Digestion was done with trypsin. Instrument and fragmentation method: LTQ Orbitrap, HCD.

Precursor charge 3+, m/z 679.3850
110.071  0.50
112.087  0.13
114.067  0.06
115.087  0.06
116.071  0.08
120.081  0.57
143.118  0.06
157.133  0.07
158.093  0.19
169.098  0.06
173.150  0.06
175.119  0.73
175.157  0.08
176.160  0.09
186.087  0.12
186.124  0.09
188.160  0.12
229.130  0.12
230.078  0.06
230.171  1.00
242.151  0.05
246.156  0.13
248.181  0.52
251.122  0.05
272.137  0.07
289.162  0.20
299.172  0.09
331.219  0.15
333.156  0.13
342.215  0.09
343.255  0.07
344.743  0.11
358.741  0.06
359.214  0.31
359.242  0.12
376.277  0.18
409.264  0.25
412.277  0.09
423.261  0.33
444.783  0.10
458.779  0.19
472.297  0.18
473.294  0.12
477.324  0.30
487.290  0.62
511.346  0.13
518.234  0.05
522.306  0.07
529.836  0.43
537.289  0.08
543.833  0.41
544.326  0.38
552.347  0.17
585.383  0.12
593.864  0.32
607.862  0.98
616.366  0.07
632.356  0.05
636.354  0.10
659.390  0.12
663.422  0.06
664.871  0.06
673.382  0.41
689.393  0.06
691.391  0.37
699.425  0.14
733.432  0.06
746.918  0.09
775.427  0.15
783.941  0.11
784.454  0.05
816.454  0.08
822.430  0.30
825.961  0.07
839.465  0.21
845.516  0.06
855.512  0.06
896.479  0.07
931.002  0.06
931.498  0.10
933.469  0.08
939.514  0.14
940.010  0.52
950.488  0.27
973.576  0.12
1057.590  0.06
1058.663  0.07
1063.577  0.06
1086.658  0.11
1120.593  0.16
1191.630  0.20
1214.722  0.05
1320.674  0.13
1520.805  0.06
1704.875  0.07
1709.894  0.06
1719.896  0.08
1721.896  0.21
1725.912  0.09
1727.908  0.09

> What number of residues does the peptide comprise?
The peptide has 14 residues.

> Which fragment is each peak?
y1 (175.119), y2 (246.156), y3 (359.242), y5 (544.326), y6 (691.391), y7 (822.430), y8 (950.488), y9 (1063.577), y10 (1120.593), y11 (1191.630), y12 (1320.674), b1 (359.214), b2++ (358.741), b3 (845.516), b3++ (423.261), b4++ (458.779), b5 (973.576), b6 (1086.658), b6++ (543.833), b7 (1214.722), b7++ (607.862), b8++ (673.382), b9++ (746.918), b10++ (775.427), b11++ (839.465), y1-NH3 (158.093), y2-NH3 (229.130), y3-NH3 (342.215), y8-NH3 (933.469), b8-NH3++ (664.871), a1 (331.219), a6 (1058.663), GQ internal (186.087), LQ internal (242.151), GLQ internal (299.172), FGQ internal (333.156), Imm-R-NH3 (112.087), Imm-F (120.081), cleaved tag (230.171)

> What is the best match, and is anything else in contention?
  (tmt)-EK(tmt)EAGLQMFGQLAR, 0.99

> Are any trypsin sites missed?
The missed-cleavage count is 1, with no cut after K2.

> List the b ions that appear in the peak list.
b1, b2, b3, b4, b5, b6, b7, b8, b9, b10 and b11.

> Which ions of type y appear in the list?
y1, y2, y3, y5, y6, y7, y8, y9, y10, y11 and y12.

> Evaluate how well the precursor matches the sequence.
The m/z calculates to 679.3836, so the error is +2.0 ppm.